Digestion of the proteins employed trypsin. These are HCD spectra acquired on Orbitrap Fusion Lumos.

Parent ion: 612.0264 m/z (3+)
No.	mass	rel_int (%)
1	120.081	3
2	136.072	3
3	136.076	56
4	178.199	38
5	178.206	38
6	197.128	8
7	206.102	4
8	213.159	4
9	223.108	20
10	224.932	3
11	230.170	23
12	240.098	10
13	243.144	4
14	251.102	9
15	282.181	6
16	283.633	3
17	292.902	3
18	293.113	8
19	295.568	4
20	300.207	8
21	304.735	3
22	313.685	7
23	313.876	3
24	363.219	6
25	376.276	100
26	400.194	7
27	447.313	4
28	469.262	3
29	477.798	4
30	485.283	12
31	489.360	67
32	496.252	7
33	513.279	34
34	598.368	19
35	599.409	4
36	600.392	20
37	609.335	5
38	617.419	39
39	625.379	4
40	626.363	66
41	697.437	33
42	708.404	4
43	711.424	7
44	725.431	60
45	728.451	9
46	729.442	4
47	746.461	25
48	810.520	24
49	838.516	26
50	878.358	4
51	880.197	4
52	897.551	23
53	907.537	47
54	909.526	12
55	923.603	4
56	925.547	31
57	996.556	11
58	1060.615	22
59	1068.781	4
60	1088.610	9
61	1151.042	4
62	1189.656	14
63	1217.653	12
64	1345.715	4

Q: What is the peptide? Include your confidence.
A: RENILVLSYEQLK(+229.16)
Confidence: 0.99
Lower-ranked matches: nothing close

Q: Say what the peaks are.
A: 136.076 imm. Y; 213.159 int(LV); 223.108 int(SY-CO); 230.170 tag ion; 251.102 int(SY); 293.113 int(YE); 313.685 b5^2; 363.219 b6^2; 376.276 y1; 400.194 b3; 485.283 a4; 489.360 y2; 496.252 b4-NH3; 513.279 b4; 598.368 a5; 599.409 y3-H2O; 600.392 y3-NH3; 609.335 b10^2; 617.419 y3; 626.363 b5; 697.437 a6; 708.404 b6-NH3; 725.431 b6; 728.451 y4-H2O; 729.442 y4-NH3; 746.461 y4; 810.520 a7; 838.516 b7; 897.551 a8; 907.537 b8-H2O; 909.526 y5; 925.547 b8; 996.556 y6; 1060.615 a9; 1088.610 b9; 1189.656 a10; 1217.653 b10; 1345.715 b11

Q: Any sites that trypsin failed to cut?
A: Cleavage was missed after R1, for a total of 1.

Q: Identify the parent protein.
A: Sulfotransferase 2A8 (Sult2a8, Q8BGL3), residues 176 to 188.

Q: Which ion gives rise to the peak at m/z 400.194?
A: Identity of m/z 400.194: b3 - the first 3 residues (REN), charge 1+.

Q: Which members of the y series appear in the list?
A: y1, y2, y3, y4, y5 and y6.